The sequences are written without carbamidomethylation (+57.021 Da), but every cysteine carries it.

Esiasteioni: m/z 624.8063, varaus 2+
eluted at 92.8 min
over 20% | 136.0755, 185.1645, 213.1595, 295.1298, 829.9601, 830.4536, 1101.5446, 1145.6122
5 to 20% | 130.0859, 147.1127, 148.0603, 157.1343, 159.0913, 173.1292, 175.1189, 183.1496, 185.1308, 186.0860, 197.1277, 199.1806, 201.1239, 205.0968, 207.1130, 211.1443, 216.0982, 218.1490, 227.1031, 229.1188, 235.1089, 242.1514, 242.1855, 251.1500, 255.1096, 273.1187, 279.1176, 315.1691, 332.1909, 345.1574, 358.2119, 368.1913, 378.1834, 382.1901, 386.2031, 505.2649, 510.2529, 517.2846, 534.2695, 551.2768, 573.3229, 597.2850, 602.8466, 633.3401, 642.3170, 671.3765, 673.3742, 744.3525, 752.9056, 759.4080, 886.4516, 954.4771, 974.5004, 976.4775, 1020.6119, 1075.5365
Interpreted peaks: y1 +E = 148.0603; y2 +F = 295.1298; y4 +PI = 505.2649; y5 +H = 642.3170; y7 +ML = 886.4516; b2 +FS = 235.1089; b6 = 744.3525; b8 +PI = 954.4771; b9 +F = 1101.5446; b9 2+ = 551.2768; b3-H2O = 345.1574; a2 = 207.1130
Candidate peptides:
- FSQMLHPIFE - 99%
Modified residues: none | Chemical formula: C59H85N13O15S | Calculated monoisotopic mass: 1247.6009 Da | Mass error: -2.3 ppm | Cleavages seen: 6 of 9 | Observed mass: 1247.598 Da | Peptide ends: one end was not made by the enzyme

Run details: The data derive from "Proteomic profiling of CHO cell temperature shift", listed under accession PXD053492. The sample was obtained from Cricetulus griseus. The sample: strain: CHO-K1 (monoclonal antibody producing); material: cells; medium: SFM-II; treatment: 37 °C (no shift). The enzyme used for digestion was trypsin. Spectra from Orbitrap Eclipse, fragmentation method HCD.